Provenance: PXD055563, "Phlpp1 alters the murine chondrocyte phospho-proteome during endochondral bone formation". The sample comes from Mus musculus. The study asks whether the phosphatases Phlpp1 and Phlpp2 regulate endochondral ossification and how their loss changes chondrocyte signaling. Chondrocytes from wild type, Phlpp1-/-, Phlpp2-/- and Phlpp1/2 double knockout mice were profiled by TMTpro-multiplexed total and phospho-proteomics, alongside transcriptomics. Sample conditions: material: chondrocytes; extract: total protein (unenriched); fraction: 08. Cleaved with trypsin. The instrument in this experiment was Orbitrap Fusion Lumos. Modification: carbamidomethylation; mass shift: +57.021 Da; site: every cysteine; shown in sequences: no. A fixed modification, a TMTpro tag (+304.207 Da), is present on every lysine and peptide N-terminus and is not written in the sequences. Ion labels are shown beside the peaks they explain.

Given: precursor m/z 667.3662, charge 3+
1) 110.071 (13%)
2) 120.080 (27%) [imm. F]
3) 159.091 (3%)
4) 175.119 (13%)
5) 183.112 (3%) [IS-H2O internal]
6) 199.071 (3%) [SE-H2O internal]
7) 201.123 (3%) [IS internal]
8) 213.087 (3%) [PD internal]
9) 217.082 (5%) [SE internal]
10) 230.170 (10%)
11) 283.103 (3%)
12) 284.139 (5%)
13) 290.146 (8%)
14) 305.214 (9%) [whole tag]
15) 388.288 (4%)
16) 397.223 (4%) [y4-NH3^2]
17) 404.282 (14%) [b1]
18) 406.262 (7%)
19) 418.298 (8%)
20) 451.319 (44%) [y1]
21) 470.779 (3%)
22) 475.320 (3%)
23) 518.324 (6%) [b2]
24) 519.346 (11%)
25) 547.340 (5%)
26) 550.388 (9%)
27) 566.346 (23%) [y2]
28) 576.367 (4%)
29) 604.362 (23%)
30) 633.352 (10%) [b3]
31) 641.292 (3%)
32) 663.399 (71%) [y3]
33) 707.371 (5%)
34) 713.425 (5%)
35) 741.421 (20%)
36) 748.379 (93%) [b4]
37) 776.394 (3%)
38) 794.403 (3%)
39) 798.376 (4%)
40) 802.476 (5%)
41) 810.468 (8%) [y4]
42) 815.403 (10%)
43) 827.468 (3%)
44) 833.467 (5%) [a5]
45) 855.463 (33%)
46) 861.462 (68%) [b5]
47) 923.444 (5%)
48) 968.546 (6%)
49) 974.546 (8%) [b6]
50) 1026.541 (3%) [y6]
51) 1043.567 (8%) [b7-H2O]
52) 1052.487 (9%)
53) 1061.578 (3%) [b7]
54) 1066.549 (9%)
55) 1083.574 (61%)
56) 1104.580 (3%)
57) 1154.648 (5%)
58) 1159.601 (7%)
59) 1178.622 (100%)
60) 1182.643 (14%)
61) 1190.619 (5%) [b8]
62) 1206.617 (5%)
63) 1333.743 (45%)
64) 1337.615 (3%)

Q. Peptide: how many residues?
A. A total of 12 residues.

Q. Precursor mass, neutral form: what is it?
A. The neutral mass is 1999.077 Da, from (m/z − 1.00728) × 3.

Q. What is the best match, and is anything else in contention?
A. VNDDLISEFPDK (0.99)

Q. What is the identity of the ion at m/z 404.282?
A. The peak at m/z 404.282 belongs to b1, i.e. the first residue (V), charge 1+.

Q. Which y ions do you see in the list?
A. y1, y2, y3, y4 and y6.

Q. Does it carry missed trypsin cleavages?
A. No missed cleavages.